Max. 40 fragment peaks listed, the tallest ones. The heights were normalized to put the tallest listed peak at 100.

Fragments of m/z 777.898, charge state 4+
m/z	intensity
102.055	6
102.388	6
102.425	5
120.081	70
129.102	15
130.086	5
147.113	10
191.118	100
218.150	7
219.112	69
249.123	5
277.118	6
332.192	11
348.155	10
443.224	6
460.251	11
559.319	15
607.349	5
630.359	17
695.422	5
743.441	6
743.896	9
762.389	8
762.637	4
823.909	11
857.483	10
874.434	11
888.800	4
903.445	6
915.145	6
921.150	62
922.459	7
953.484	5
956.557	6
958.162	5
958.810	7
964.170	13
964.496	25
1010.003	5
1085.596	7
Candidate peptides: {"AFEPATGRVIATFTC[+57.0215]SGEKEVNLAVQNAK": 0.99}
Modified residues: carbamidomethylation on C15
Calculated mass: 3107.5710 Da
Backbone bonds with an ion: 17 of 28
Source protein: 4-trimethylaminobutyraldehyde dehydrogenase (ALDH9A1, P49189)
Taxon: Homo sapiens
Stretches of unproven order: A1-F2, A5-F13, S16-E18
Peak annotations: y1 = 147.113, y2 = 218.150, y3 = 332.192, y4 = 460.251, y5 = 559.319, y6 = 630.359, y7 = 743.441, y8 = 857.483, y9 = 956.557, y10 = 1085.596, y11++ = 607.349, y14++ = 743.896, y15++ = 823.909, y16++ = 874.434, y25+++ = 888.800, y26+++ = 921.150, y27+++ = 964.170, b2 = 219.112, b3 = 348.155, y1-H2O = 129.102, y1-NH3 = 130.086, y4-NH3 = 443.224, a2 = 191.118, int. TF = 249.123, int. FE = 277.118, Imm-E = 102.055, Imm-F = 120.081, y27+++ iso1 = 964.496

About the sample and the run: Material from Homo sapiens was analysed. Sarkosyl-insoluble pellets dissolved in hexafluoroisopropanol, dried, reduced/alkylated in urea, digested with Lys-C then trypsin, desalted on C18/Poros R3 stage tips; label-free LC-MS/MS on Q Exactive Plus Orbitrap. Sample details: material: brain; extract: sarkosyl-insoluble fraction; method: label-free LC-MS/MS, Q Exactive Plus. Proteins were proteolysed with trypsin. Fragmented by HCD.